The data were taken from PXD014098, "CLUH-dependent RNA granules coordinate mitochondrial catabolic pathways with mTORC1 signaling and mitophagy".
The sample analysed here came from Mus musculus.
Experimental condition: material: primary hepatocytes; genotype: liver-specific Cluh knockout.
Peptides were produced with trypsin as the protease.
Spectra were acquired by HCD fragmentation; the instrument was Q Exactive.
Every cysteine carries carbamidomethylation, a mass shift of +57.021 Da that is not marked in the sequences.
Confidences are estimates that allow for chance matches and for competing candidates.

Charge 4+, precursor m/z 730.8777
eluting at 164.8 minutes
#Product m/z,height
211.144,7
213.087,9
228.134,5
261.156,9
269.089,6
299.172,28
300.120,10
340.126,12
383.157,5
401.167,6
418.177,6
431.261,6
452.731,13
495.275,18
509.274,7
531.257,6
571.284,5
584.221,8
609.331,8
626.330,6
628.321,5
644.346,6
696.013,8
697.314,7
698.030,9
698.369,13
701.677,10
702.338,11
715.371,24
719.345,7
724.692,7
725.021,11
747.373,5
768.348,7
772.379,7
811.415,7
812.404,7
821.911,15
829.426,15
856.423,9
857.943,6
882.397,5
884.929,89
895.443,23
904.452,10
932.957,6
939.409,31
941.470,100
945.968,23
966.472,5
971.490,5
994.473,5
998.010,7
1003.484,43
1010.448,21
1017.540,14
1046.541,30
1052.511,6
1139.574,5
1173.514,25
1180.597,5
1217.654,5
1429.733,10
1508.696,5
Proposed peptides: {"GQILTMANPIIGN[-17.0265]GGAPDTTARDELGLNK": 0.35}
Fragment assignments: 261.16 is y2 +NK; 431.26 is y4 +GL; 1217.65 is y11; 609.33 is y11++; 1429.73 is y13 +PD; 856.42 is y17++; 571.28 is y17+++; 884.93 is y18++ +G; 941.47 is y19++ +I; 998.01 is y20++ +I; 1046.54 is y21++ +P; 698.03 is y21+++; 299.17 is b3 +GQI; 644.35 is b6 +LTM; 829.43 is b8 +AN; 932.96 is y19-NH3++; 626.33 is b6-H2O; 811.42 is b8-H2O; 812.40 is b8-NH3; 211.14 is PI internal; 213.09 is PD internal; 228.13 is LN internal; 269.09 is GN[-17.0265]GG internal; 418.18 is TMAN internal; 698.37 is y21+++ 13C